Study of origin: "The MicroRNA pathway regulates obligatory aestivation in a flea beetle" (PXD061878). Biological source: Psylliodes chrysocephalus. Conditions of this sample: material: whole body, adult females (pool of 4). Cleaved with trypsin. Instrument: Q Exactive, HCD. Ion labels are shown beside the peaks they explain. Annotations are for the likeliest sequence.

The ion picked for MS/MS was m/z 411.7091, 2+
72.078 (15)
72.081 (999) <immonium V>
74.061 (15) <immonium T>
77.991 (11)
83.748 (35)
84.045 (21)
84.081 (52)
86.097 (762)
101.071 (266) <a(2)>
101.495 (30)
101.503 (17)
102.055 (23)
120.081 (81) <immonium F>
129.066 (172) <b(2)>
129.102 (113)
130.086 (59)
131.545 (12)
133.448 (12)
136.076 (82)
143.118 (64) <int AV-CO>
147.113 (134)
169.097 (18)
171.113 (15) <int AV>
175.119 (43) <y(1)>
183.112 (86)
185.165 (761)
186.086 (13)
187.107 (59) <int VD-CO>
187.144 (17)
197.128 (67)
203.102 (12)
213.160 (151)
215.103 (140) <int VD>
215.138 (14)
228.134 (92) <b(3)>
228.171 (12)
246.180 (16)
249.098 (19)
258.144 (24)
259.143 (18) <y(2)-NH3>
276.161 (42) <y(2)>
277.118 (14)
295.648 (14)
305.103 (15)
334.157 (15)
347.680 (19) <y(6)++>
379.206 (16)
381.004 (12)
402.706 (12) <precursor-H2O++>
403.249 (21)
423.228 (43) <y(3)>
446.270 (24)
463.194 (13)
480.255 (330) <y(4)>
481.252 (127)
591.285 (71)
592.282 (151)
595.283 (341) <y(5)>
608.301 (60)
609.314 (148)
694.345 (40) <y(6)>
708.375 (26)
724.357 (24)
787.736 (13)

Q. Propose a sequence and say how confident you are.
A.
- GAVDGFTR	confident, 99%

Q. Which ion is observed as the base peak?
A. Identity of m/z 72.081: immonium V - the immonium ion of valine.

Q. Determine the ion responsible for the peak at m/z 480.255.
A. For m/z 480.255, the assignment is y(4): the last 4 residues (GFTR), charge 1+.

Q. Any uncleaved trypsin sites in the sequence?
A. There are none.

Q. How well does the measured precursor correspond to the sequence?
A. Against the calculated m/z of 411.7089, the error is +0.6 ppm.